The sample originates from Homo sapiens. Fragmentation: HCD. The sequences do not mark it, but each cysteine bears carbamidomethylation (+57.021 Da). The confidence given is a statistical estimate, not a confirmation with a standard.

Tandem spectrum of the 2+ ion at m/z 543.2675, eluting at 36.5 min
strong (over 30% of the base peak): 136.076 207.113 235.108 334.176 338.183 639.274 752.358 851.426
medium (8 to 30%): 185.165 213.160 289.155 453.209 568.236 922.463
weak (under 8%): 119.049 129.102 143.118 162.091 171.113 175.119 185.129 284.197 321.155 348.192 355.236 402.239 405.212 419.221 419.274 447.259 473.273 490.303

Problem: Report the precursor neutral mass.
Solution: Evaluating 2 × (m/z − 1.00728) gives 1084.520 Da.

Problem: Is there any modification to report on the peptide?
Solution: Nope.

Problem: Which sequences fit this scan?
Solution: YAVLADDYR
Estimated probability: 99%

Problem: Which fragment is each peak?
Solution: b2 (235.11), y6 (752.36), y5 (639.27), y2 (338.18), a2 (207.11), y7 (851.43), immonium Y (136.08), b3 (334.18), y4 (568.24), internal-VL-CO (185.17), y3 (453.21), y8 (922.46), internal-VL (213.16), y1 (175.12), internal-AVL (284.20), b4 (447.26), y2-NH3 (321.16), internal-AVLA (355.24), internal-AV-CO (143.12), internal-LA (185.13), internal-AV (171.11)